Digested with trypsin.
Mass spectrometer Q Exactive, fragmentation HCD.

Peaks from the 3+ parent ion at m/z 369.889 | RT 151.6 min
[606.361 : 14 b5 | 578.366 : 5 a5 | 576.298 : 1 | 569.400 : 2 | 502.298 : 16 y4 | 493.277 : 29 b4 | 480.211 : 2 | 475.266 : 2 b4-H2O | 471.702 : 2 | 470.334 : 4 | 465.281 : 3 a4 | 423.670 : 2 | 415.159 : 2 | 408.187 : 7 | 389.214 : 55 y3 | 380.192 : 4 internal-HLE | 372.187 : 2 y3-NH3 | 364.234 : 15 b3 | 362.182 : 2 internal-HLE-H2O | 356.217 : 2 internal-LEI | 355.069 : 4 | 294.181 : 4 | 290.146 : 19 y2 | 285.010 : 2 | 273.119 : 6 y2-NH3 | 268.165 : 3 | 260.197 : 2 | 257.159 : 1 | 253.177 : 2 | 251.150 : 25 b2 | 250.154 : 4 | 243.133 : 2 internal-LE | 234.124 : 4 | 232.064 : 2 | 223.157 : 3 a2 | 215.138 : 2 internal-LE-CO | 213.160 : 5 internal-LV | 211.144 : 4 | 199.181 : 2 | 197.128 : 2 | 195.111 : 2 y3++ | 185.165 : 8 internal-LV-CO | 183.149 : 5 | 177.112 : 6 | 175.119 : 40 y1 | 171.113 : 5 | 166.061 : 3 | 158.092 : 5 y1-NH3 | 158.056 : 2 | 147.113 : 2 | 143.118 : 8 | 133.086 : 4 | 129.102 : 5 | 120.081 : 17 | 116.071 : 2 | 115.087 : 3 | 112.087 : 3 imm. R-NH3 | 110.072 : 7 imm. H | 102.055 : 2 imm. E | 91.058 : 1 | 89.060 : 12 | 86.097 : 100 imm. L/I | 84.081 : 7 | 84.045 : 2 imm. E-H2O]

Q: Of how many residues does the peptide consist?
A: Length: 9 residues.

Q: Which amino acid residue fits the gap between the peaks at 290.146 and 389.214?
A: The interval measures 99.068 and matches valine (V), residue mass 99.068.

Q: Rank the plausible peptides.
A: LHLEILVDR
Certainty: 0.99
Competing matches: none found

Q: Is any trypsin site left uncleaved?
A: No site was missed.